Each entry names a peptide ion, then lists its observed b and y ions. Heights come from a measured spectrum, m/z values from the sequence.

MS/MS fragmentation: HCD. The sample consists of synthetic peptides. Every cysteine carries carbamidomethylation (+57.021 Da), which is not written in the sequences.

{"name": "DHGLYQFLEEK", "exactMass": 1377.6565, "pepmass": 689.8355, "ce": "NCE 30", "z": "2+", "peaks": [
  {"mz": 147.11, "intensity": 13, "annotation": "y1"},
  {"mz": 253.09, "intensity": 100, "annotation": "b2"},
  {"mz": 276.16, "intensity": 21, "annotation": "y2"},
  {"mz": 310.11, "intensity": 34, "annotation": "b3"},
  {"mz": 357.66, "intensity": 1, "annotation": "b6++"},
  {"mz": 405.20, "intensity": 15, "annotation": "y3"},
  {"mz": 423.20, "intensity": 20, "annotation": "b4"},
  {"mz": 431.20, "intensity": 3, "annotation": "b7++"},
  {"mz": 487.74, "intensity": 1, "annotation": "b8++"},
  {"mz": 518.28, "intensity": 11, "annotation": "y4"},
  {"mz": 586.26, "intensity": 9, "annotation": "b5"},
  {"mz": 632.32, "intensity": 25, "annotation": "y10++"},
  {"mz": 665.35, "intensity": 12, "annotation": "y5"},
  {"mz": 714.32, "intensity": 11, "annotation": "b6"},
  {"mz": 793.41, "intensity": 8, "annotation": "y6"},
  {"mz": 861.39, "intensity": 12, "annotation": "b7"},
  {"mz": 956.47, "intensity": 23, "annotation": "y7"},
  {"mz": 974.47, "intensity": 8, "annotation": "b8"},
  {"mz": 1069.56, "intensity": 8, "annotation": "y8"},
  {"mz": 1103.52, "intensity": 8, "annotation": "b9"},
  {"mz": 1126.58, "intensity": 47, "annotation": "y9"},
  {"mz": 1232.56, "intensity": 3, "annotation": "b10"}
]}

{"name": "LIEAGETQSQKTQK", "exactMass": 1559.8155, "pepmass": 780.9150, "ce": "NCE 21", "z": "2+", "peaks": [
  {"mz": 227.18, "intensity": 18, "annotation": "b2"},
  {"mz": 275.17, "intensity": 6, "annotation": "y2"},
  {"mz": 356.22, "intensity": 11, "annotation": "b3"},
  {"mz": 376.22, "intensity": 21, "annotation": "y3"},
  {"mz": 504.31, "intensity": 12, "annotation": "y4"},
  {"mz": 603.31, "intensity": 48, "annotation": "y11++"},
  {"mz": 613.32, "intensity": 9, "annotation": "b6"},
  {"mz": 667.83, "intensity": 100, "annotation": "y12++"},
  {"mz": 707.86, "intensity": 13, "annotation": "b13++"},
  {"mz": 719.40, "intensity": 21, "annotation": "y6"},
  {"mz": 724.37, "intensity": 15, "annotation": "y13++"},
  {"mz": 842.43, "intensity": 7, "annotation": "b8"},
  {"mz": 948.51, "intensity": 21, "annotation": "y8"},
  {"mz": 1057.52, "intensity": 9, "annotation": "b10"},
  {"mz": 1077.55, "intensity": 8, "annotation": "y9"},
  {"mz": 1134.57, "intensity": 31, "annotation": "y10"},
  {"mz": 1185.61, "intensity": 16, "annotation": "b11"},
  {"mz": 1205.61, "intensity": 19, "annotation": "y11"},
  {"mz": 1334.65, "intensity": 12, "annotation": "y12"},
  {"mz": 1414.72, "intensity": 8, "annotation": "b13"}
]}

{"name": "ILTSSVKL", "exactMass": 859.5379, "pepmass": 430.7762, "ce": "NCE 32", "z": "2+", "peaks": [
  {"mz": 132.10, "intensity": 13, "annotation": "y1"},
  {"mz": 227.18, "intensity": 38, "annotation": "b2"},
  {"mz": 260.20, "intensity": 72, "annotation": "y2"},
  {"mz": 359.27, "intensity": 12, "annotation": "y3"},
  {"mz": 365.23, "intensity": 7, "annotation": "b7++"},
  {"mz": 446.30, "intensity": 14, "annotation": "y4"},
  {"mz": 533.33, "intensity": 20, "annotation": "y5"},
  {"mz": 634.38, "intensity": 100, "annotation": "y6"},
  {"mz": 729.45, "intensity": 13, "annotation": "b7"},
  {"mz": 747.46, "intensity": 35, "annotation": "y7"}
]}

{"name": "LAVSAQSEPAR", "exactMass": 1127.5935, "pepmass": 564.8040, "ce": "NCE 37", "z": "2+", "peaks": [
  {"mz": 175.12, "intensity": 12, "annotation": "y1"},
  {"mz": 185.13, "intensity": 75, "annotation": "b2"},
  {"mz": 246.16, "intensity": 1, "annotation": "y2"},
  {"mz": 284.20, "intensity": 6, "annotation": "b3"},
  {"mz": 343.21, "intensity": 44, "annotation": "y3"},
  {"mz": 344.17, "intensity": 2, "annotation": "y6++"},
  {"mz": 371.23, "intensity": 3, "annotation": "b4"},
  {"mz": 472.25, "intensity": 9, "annotation": "y4"},
  {"mz": 559.28, "intensity": 42, "annotation": "y5"},
  {"mz": 687.34, "intensity": 34, "annotation": "y6"},
  {"mz": 758.38, "intensity": 37, "annotation": "y7"},
  {"mz": 845.41, "intensity": 100, "annotation": "y8"},
  {"mz": 944.48, "intensity": 30, "annotation": "y9"},
  {"mz": 1015.52, "intensity": 12, "annotation": "y10"}
]}

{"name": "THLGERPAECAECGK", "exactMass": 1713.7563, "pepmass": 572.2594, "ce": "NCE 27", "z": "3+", "peaks": [
  {"mz": 204.13, "intensity": 3, "annotation": "y2"},
  {"mz": 239.11, "intensity": 34, "annotation": "b2"},
  {"mz": 352.20, "intensity": 12, "annotation": "b3"},
  {"mz": 364.16, "intensity": 4, "annotation": "y3"},
  {"mz": 589.26, "intensity": 1, "annotation": "y10++"},
  {"mz": 653.78, "intensity": 2, "annotation": "y11++"},
  {"mz": 676.31, "intensity": 3, "annotation": "b12++"},
  {"mz": 682.29, "intensity": 49, "annotation": "y12++"},
  {"mz": 724.28, "intensity": 1, "annotation": "y6"},
  {"mz": 738.83, "intensity": 100, "annotation": "y13++"},
  {"mz": 756.32, "intensity": 1, "annotation": "b13++"},
  {"mz": 1021.41, "intensity": 2, "annotation": "y9"}
]}

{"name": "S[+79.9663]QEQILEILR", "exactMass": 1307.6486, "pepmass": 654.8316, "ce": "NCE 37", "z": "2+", "peaks": [
  {"mz": 175.12, "intensity": 25, "annotation": "y1"},
  {"mz": 288.20, "intensity": 20, "annotation": "y2"},
  {"mz": 296.06, "intensity": 5, "annotation": "b2"},
  {"mz": 401.29, "intensity": 27, "annotation": "y3"},
  {"mz": 530.33, "intensity": 35, "annotation": "y4"},
  {"mz": 643.41, "intensity": 95, "annotation": "y5"},
  {"mz": 756.50, "intensity": 68, "annotation": "y6"},
  {"mz": 884.56, "intensity": 100, "annotation": "y7"},
  {"mz": 1013.60, "intensity": 39, "annotation": "y8"}
]}

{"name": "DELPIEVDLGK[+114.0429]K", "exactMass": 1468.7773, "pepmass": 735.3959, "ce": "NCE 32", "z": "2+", "peaks": [
  {"mz": 147.11, "intensity": 3, "annotation": "y1"},
  {"mz": 245.08, "intensity": 100, "annotation": "b2"},
  {"mz": 358.16, "intensity": 10, "annotation": "b3"},
  {"mz": 389.25, "intensity": 7, "annotation": "y2"},
  {"mz": 446.27, "intensity": 19, "annotation": "y3"},
  {"mz": 455.21, "intensity": 6, "annotation": "b4"},
  {"mz": 508.29, "intensity": 2, "annotation": "y8++"},
  {"mz": 556.82, "intensity": 75, "annotation": "y9++"},
  {"mz": 559.36, "intensity": 23, "annotation": "y4"},
  {"mz": 568.30, "intensity": 1, "annotation": "b5"},
  {"mz": 613.36, "intensity": 9, "annotation": "y10++"},
  {"mz": 674.38, "intensity": 22, "annotation": "y5"},
  {"mz": 697.34, "intensity": 1, "annotation": "b6"},
  {"mz": 773.45, "intensity": 21, "annotation": "y6"},
  {"mz": 902.49, "intensity": 41, "annotation": "y7"},
  {"mz": 1015.58, "intensity": 14, "annotation": "y8"},
  {"mz": 1112.63, "intensity": 61, "annotation": "y9"},
  {"mz": 1225.72, "intensity": 2, "annotation": "y10"}
]}

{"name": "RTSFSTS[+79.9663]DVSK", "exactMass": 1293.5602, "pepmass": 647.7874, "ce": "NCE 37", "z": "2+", "peaks": [
  {"mz": 147.11, "intensity": 57, "annotation": "y1"},
  {"mz": 234.14, "intensity": 100, "annotation": "y2"},
  {"mz": 333.21, "intensity": 30, "annotation": "y3"},
  {"mz": 345.19, "intensity": 3, "annotation": "b3"},
  {"mz": 448.24, "intensity": 3, "annotation": "y4"},
  {"mz": 492.26, "intensity": 13, "annotation": "b4"},
  {"mz": 579.29, "intensity": 24, "annotation": "b5"}
]}

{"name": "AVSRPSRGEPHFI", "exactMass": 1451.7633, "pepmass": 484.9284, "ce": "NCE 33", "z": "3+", "peaks": [
  {"mz": 132.10, "intensity": 2, "annotation": "y1"},
  {"mz": 171.11, "intensity": 2, "annotation": "b2"},
  {"mz": 279.17, "intensity": 12, "annotation": "y2"},
  {"mz": 377.72, "intensity": 1, "annotation": "b7++"},
  {"mz": 414.25, "intensity": 2, "annotation": "b4"},
  {"mz": 470.75, "intensity": 20, "annotation": "b9++"},
  {"mz": 513.28, "intensity": 2, "annotation": "y4"},
  {"mz": 519.28, "intensity": 20, "annotation": "b10++"},
  {"mz": 520.27, "intensity": 2, "annotation": "y9++"},
  {"mz": 587.81, "intensity": 100, "annotation": "b11++"},
  {"mz": 641.84, "intensity": 1, "annotation": "y11++"},
  {"mz": 642.32, "intensity": 1, "annotation": "y5"},
  {"mz": 661.34, "intensity": 4, "annotation": "b12++"}
]}